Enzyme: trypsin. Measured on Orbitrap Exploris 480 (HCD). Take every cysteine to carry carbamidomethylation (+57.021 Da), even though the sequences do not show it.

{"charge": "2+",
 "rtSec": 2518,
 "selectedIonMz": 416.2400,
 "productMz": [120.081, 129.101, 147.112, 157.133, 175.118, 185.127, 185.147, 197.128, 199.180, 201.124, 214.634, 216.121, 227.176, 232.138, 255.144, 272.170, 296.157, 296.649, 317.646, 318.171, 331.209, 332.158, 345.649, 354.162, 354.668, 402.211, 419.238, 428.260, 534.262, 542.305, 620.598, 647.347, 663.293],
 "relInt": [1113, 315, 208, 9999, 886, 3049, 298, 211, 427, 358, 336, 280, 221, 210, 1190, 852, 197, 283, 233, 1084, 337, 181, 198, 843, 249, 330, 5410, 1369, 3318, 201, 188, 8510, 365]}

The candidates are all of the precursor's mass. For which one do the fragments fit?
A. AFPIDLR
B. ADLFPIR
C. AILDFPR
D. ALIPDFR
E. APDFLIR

(C)

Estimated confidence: 98%
Fragment ions:
F immonium: 120.081
a2+: 157.133
y1+: 175.118
b2+: 185.127
IL-CO internal: 199.180
IL internal: 227.176
y2-NH3+: 255.144
y2+: 272.170
y3-NH3+: 402.211
y3+: 419.238
y4+: 534.262
y5+: 647.347